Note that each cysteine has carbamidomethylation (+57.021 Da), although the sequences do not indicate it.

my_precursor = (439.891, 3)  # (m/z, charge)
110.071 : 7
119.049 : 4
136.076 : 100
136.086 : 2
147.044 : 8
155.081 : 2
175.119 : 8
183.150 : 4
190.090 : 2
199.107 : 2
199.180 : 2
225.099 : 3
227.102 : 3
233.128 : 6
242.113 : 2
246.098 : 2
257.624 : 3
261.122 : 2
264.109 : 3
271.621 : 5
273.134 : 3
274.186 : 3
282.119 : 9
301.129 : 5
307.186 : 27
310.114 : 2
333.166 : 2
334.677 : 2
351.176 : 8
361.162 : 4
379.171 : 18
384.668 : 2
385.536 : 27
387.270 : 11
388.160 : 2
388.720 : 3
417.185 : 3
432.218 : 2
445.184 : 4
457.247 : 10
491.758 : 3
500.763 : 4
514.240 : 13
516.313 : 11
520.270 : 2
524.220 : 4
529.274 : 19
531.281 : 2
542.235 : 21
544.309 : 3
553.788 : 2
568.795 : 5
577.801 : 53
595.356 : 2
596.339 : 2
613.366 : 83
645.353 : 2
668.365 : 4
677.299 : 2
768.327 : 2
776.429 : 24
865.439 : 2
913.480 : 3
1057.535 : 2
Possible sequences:
1. YPGSHYPEIVR (99%)
Modifications: none | Molecular formula: C61H88N16O17 | Theoretical neutral mass: 1316.6513 Da | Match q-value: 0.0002 | Residues the ladder does not order: none
Matched peaks: Imm-Y at 136.076, y5 at 613.366, y10 2+ at 577.801, y5 2+ at 307.186, y10 3+ at 385.536, y6 at 776.429, b5 at 542.235, y9 2+ at 529.274, int PGSH at 379.171, a5 at 514.240, y4 at 516.313, y3 at 387.270, y7 2+ at 457.247, int GSH at 282.119, y1 at 175.119, Imm-H at 110.071, a2 at 233.128, b5 2+ at 271.621, y10-H2O 2+ at 568.795, int HY at 301.129, b5-H2O at 524.220, y8 2+ at 500.763, int GSHY at 445.184, y2 at 274.186, int PE at 227.102, int SH at 225.099, y8-H2O 2+ at 491.758, y7 at 913.480, int GSH-H2O at 264.109, int HY-CO at 273.134, y6 2+ at 388.720, y9 at 1057.535, y9-H2O 2+ at 520.270, int PE-CO at 199.107, b2 at 261.122, int PG at 155.081, int SHY at 388.160, y5-NH3 at 596.339, int PGS at 242.113, y5-H2O at 595.356

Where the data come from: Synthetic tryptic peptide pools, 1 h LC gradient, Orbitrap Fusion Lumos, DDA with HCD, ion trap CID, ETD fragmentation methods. Experimental condition: run type: standard; material: synthetic tryptic peptide pool. The spectra were recorded with HCD fragmentation. These are synthetic peptides, not a digest.